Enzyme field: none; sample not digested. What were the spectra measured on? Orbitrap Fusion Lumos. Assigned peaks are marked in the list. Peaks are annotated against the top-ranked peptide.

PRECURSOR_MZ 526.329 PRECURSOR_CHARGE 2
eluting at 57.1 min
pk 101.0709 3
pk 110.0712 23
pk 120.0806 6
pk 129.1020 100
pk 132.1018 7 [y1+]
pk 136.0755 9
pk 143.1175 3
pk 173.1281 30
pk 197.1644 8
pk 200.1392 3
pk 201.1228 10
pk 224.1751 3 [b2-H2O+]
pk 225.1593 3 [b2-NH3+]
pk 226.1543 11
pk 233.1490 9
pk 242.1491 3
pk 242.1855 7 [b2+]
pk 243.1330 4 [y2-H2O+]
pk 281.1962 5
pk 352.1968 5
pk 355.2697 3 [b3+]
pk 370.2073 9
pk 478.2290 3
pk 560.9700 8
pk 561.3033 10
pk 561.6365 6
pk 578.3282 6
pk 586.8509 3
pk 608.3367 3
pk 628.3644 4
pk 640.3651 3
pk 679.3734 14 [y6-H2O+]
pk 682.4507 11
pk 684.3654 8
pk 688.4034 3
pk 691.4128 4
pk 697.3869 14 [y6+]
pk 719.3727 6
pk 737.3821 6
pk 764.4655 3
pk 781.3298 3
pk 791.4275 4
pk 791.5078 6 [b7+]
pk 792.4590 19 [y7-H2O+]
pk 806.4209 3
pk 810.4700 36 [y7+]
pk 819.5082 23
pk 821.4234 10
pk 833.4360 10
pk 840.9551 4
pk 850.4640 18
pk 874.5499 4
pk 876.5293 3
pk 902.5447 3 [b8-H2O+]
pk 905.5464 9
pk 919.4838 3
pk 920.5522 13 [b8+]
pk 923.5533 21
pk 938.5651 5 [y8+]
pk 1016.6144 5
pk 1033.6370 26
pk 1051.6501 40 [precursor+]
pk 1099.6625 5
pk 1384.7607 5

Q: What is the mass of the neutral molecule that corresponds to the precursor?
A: It comes to 1050.643 Da, via (m/z − 1.00728) × 2.

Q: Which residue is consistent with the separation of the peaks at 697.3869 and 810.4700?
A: The residue mass of leucine or isoleucine (L/I) is 113.0841, which matches the gap of 113.0831.

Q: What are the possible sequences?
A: LKIPKNPEL
Conf.: strong
Alternative assignments: KLLFAVFTL (very weak)

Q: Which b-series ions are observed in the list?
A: b2, b3, b7 and b8.

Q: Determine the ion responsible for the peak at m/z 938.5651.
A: The peak at m/z 938.5651 is assigned to y8+, which represents the last 8 residues (KIPKNPEL), charge 1+.

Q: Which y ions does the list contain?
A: y1, y6, y7 and y8.